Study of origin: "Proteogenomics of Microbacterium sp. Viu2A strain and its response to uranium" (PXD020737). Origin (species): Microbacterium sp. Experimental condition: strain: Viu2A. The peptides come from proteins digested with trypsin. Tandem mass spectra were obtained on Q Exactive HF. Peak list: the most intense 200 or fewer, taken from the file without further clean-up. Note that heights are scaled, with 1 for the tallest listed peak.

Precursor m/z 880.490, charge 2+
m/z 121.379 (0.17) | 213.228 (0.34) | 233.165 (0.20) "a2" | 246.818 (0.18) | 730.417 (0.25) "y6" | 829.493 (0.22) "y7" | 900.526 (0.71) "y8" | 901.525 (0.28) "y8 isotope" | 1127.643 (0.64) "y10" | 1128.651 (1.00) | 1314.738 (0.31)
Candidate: LFGESVNLAVNQTLVR (prob. 90%)
Modified residues: none
Chemical formula: C78H130N22O24
Bond coverage: 4 of 15
From protein: Protein-export membrane protein SecF (secF, A0AAD3ZZW4)
Location: 232-247
Measured neutral mass: 1758.965 Da